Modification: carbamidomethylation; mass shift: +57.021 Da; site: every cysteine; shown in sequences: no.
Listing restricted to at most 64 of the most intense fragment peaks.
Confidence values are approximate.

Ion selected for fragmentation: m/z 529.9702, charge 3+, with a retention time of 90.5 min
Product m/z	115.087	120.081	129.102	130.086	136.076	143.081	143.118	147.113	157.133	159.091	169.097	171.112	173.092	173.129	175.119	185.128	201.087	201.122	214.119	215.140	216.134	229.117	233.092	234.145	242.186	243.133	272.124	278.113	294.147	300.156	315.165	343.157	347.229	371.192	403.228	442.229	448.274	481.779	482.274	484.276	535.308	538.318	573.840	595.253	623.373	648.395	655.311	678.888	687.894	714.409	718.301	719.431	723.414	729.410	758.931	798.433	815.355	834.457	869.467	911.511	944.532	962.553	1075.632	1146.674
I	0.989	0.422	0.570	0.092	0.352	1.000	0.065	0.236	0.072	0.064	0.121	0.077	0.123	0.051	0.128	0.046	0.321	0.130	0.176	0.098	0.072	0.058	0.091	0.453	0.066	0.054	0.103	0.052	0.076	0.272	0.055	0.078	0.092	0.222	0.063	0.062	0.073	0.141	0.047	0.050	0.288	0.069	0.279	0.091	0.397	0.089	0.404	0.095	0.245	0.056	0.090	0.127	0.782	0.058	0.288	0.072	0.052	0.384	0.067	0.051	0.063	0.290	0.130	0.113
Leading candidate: AAAEVALKDAISTISK
Probability correct: 99%
Modifications: none
Precursor mass error: +0.5 ppm
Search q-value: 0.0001
Measured neutral mass: 1586.889 Da
Order not shown by the fragments: none
Peaks accounted for:
b2: 143.08
a2: 115.09
y14 2+: 723.41
y1-H2O: 129.10
y2: 234.15
y12 2+: 623.37
y8: 834.46
int. AE: 201.09
y9: 962.55
y5: 535.31
y15 2+: 758.93
y11 2+: 573.84
int. AEV: 300.16
y13 2+: 687.89
y1: 147.11
int. AAEV: 371.19
b3: 214.12
y9 2+: 481.78
int. IS: 201.12
y10: 1075.63
y7: 719.43
int. AE-CO: 173.09
y11: 1146.67
int. AAE: 272.12
int. TI: 215.14
y13-H2O 2+: 678.89
y1-NH3: 130.09
y3: 347.23
y6: 648.40
b4: 343.16
int. VA: 171.11
y4: 448.27
y2-H2O: 216.13
int. AL-CO: 157.13
y10 2+: 538.32
b9: 869.47
int. LK: 242.19
int. VA-CO: 143.12
y9-H2O: 944.53
b5: 442.23
int. EV: 229.12
y14-H2O 2+: 714.41
a4: 315.17
int. IS-CO: 173.13
int. AL: 185.13

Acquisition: enzyme=trypsin.